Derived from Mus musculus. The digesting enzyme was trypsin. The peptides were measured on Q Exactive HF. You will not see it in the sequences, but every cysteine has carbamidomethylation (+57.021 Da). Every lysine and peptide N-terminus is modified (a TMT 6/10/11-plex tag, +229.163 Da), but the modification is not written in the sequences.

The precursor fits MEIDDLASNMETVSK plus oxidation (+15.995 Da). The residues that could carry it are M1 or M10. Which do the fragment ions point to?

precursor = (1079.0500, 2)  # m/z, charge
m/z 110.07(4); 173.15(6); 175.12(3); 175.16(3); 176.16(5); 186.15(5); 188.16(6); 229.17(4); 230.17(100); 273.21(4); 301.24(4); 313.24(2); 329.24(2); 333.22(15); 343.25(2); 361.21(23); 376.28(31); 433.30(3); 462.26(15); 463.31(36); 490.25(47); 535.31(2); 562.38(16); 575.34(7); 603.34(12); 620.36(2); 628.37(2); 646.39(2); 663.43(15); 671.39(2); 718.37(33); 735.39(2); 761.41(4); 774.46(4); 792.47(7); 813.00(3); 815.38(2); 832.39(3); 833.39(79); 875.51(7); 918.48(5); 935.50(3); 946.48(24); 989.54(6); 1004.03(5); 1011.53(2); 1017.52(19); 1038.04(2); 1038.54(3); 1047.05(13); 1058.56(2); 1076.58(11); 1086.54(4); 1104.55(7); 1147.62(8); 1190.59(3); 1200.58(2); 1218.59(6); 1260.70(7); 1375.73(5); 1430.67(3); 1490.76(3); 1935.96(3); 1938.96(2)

The position is M10, as in MEIDDLASNM(+15.99)ETVSK. b2 at 490.25, b4 at 718.37 and b5 at 833.39: consistent with M10, not with M1.

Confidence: near certain, 99%
Fragment assignments: 376.28 [y1], 463.31 [y2], 562.38 [y3], 663.43 [y4], 792.47 [y5], 361.21 [b1], 490.25 [b2], 603.34 [b3], 718.37 [b4], 833.39 [b5], 946.48 [b6], 1017.52 [b7], 1104.55 [b8], 1218.59 [b9], 774.46 [y5-H2O], 875.51 [y6-CH4SO], 989.54 [y7-CH4SO], 1076.58 [y8-CH4SO], 1147.62 [y9-CH4SO], 1260.70 [y10-CH4SO], 1375.73 [y11-CH4SO], 1490.76 [y12-CH4SO], 815.38 [b5-H2O], 1086.54 [b8-H2O], 1200.58 [b9-H2O], 1430.67 [b11-CH4SO], 333.22 [a1], 462.26 [a2], 575.34 [a3], 918.48 [a6], 1190.59 [a9], 1047.05 [parent-CH4SO++], 230.17 [intact tag]